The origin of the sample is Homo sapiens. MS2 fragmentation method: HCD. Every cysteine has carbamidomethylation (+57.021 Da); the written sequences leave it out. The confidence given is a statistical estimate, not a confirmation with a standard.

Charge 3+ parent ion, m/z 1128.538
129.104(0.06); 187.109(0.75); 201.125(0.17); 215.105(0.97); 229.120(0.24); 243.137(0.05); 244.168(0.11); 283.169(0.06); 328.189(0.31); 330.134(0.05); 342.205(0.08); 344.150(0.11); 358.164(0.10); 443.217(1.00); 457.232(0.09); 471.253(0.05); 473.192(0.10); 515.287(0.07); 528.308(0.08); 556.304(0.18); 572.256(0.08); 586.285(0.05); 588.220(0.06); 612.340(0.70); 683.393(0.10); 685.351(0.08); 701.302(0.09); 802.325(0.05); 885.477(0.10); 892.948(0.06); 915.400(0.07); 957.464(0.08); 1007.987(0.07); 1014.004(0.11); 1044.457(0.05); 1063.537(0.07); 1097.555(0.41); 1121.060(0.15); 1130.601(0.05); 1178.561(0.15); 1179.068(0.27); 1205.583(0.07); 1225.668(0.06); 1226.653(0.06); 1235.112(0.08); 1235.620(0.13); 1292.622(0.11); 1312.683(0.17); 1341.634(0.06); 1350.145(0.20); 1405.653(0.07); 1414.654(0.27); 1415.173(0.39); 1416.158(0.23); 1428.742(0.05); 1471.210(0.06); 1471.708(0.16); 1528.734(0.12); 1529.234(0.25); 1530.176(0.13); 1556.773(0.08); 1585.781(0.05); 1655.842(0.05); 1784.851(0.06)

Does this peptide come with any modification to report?
None to report.

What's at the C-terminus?
K (lysine).

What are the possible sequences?
DVIDIEDDLDDVIEEVEDSKPDTTAPPSSPK
Confidence: near certain
Alternative assignments: none in contention

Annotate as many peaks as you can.
443.217 = b4, 215.105 = b2, 187.109 = a2, 612.340 = y6, 1097.555 = y11, 328.189 = b3, 1414.654 = y26(2+), 1179.068 = y22(2+) iso1, 1529.234 = y28(2+) iso1, 229.120 = int ID, 1350.145 = y25(2+), 556.304 = b5, 1312.683 = y13, 201.125 = int ID-CO, 1471.708 = y27(2+) iso1, 1121.060 = y21(2+), 1178.561 = y22(2+), 1235.620 = y23(2+) iso1, 1528.734 = y28(2+), 1014.004 = y19(2+), 1292.622 = y24(2+), 244.168 = y2, 344.150 = int DDL, 473.192 = int DIED, 885.477 = y9, 358.164 = int DIE, 457.232 = int DVIE, 528.308 = a5, 342.205 = int IDI, 1235.112 = y23(2+), 685.351 = b6, 1556.773 = y15, 957.464 = y18(2+), 1405.653 = y26-H2O(2+), 515.287 = y5, 915.400 = b8, 1063.537 = y20(2+), 129.104 = y1-H2O, 1784.851 = y17, 892.948 = y17(2+), 1471.210 = y27(2+), 1341.634 = y25-NH3(2+), 1225.668 = y12, 243.137 = int IE, 1655.842 = y16, 471.253 = int IDIE, 330.134 = int DDV

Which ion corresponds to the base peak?
The ion b4 accounts for m/z 443.217: the first 4 residues (DVID), charge 1+.

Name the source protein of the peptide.
Calnexin (CANX, P27824), residues 27 to 57.

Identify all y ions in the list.
y2, y5, y6, y9, y11, y12, y13, y15, y16, y17, y18, y19, y20, y21, y22, y23, y24, y25, y26, y27 and y28.

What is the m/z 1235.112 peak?
The ion observed at m/z 1235.112 is y23(2+). It represents the last 23 residues (LDDVIEEVEDSKPDTTAPPSSPK), charge 2+.